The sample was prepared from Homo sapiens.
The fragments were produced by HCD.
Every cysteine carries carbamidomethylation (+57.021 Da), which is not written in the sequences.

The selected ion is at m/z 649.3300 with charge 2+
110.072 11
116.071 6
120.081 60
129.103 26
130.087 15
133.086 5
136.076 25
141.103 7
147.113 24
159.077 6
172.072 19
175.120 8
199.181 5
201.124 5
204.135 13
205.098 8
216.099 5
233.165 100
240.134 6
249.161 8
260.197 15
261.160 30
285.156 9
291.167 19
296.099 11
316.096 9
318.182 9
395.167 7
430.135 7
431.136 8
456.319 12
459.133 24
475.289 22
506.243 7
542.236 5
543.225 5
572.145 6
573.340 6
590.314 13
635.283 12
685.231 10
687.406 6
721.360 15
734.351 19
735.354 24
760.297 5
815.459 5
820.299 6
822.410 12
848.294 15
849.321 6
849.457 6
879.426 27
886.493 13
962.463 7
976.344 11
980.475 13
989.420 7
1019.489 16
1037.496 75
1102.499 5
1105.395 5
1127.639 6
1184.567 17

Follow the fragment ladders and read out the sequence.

The neutral mass is 1296.645 Da for the 2+ precursor at m/z 649.3300.

y ions in order from the C-terminus, measured from water plus a proton (19.018):
y1 147.113: +128.095 = K
y2 260.197: +113.084 = L/I
y4 475.289: +215.092 = a gap consistent with N + T, or Q + S
y5 590.314: +115.025 = D
y6 721.360: +131.046 = M
y7 822.410: +101.050 = T
y8 879.426: +57.016 = G
y9 980.475: +101.049 = T
y10 1037.496: +57.021 = G
y11 1184.567: +147.071 = F
Difference between MH+ and the last y ion: 113.09 = L/I

b series, read from the N-terminus, beginning at a proton (1.007):
b2 261.160: +260.153 = a gap consistent with F + L/I
b3 318.182: +57.022 = G

From these steps alone: LFGTGTMD(215.092 Da)LK. Each L may be isoleucine.

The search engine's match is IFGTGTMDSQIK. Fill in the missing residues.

SQ weighs 215.091, for the gap of 215.092.
The peptide's calculated mass is 1296.638 Da.

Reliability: 99%
Annotation: 233.165 a2; 1037.496 y10; 120.081 imm. F; 261.160 b2; 879.426 y8; 129.103 y1-18; 147.113 y1; 475.289 y4; 1184.567 y11; 1019.489 y10-18; 260.197 y2; 721.360 y6; 130.087 y1-17; 980.475 y9; 590.314 y5; 822.410 y7; 318.182 b3; 205.098 internal FG; 962.463 y9-18; 159.077 internal GT; 216.099 internal SQ